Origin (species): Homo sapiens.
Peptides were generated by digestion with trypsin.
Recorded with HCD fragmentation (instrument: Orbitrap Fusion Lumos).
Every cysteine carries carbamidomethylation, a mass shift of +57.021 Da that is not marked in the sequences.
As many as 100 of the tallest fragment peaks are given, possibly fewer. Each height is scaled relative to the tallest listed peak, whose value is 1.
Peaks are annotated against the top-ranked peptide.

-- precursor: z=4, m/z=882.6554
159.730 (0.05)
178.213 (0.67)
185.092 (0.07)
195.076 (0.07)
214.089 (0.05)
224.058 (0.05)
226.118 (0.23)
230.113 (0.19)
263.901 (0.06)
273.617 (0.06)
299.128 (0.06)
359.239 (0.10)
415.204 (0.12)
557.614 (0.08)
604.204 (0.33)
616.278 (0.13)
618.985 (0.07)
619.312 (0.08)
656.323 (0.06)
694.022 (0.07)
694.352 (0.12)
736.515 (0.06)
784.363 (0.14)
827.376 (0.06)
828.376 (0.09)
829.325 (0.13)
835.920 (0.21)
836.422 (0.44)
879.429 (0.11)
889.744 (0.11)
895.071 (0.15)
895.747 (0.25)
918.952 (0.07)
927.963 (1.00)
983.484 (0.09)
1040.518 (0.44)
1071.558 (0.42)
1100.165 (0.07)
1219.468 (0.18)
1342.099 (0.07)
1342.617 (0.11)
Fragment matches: 359.239 y3, 1071.558 y9, 835.920 y13^2+, 557.614 y13^3+, 879.429 y14^2+, 927.963 y15^2+, 618.985 y15^3+, 1040.518 y17^2+, 694.022 y17^3+, 1342.099 y23^2+, 895.071 y23^3+, 1100.165 y29^3+, 230.113 b2, 918.952 y15-H2O^2+, 983.484 y16-NH3^2+, 827.376 b8-H2O, 185.092 internal PS, 226.118 internal QP, 604.204 internal PGSCSD, 616.278 internal PSMVSN, 784.363 internal PSPEMK(gg), 694.352 y17^3+ M+1
Putative IDs:
1. TQPSMVSNPGSCSDPQPSPEMK(gg)PHSYLDAIR (confidence 90%)
Error: +0.3 ppm | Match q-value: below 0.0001 | Protein's organism: Homo sapiens